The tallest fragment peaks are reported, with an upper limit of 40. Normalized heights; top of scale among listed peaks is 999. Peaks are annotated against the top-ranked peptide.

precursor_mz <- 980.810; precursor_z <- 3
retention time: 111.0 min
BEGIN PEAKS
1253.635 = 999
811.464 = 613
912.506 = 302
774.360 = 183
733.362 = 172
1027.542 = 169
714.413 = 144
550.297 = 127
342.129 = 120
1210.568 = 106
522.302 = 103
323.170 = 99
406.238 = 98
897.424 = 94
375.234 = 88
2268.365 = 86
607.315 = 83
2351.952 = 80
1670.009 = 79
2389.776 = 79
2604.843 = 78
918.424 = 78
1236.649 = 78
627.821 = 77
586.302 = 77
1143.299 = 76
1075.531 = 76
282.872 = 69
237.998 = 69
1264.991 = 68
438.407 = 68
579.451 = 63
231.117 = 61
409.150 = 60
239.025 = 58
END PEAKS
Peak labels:
- 375.234: y3 +TVR
- 714.413: y6 +PIE
- 811.464: y7 +P
- 406.238: y7++
- 912.506: y8 +T
- 1027.542: y9 +D
- 1253.635: y11 +PE
- 231.117: b2 +MV
- 586.302: b6
- 774.360: b8 +GM
- 1210.568: b14
- 1075.531: y22-NH3++
- 323.170: PGPA internal
- 342.129: PED internal
Best hit: MVVGQAGMPGPAGGLGGSYPEDTPPIETVR, probability 90%
Theoretical neutral mass: 2939.4157 Da
Intensity explained: 64%
Backbone bonds with an ion: 10 of 29
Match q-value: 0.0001
Species: Sparus aurata
Observed mass: 2939.408 Da

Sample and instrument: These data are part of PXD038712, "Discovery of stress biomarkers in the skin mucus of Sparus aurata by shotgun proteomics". The sample was prepared from Sparus aurata. Sample details: material: skin mucus; treatment: hypoxia. Digest: trypsin. MS used: Q Exactive.